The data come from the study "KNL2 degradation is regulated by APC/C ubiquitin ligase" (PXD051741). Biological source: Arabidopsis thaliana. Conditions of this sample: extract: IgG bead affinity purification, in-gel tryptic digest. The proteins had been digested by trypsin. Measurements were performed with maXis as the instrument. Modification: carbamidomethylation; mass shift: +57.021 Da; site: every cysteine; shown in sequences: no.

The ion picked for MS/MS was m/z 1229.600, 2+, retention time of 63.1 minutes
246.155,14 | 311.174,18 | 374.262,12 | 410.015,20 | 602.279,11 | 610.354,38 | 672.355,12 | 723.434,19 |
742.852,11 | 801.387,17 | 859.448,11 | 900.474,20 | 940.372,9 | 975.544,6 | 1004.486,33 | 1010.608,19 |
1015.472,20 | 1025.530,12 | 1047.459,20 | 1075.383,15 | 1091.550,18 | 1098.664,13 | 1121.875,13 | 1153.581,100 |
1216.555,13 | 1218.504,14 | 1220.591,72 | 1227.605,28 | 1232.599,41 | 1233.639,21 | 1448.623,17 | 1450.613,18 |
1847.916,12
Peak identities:
1047.459 → y9
1448.623 → y13
610.354 → b6
723.434 → b7 +I
1220.591 → p-H2O 2+
Hits:
#1 QLPATVISTVAQDSGYGTSMFER | 60%
Precursor neutral mass: 2457.185 Da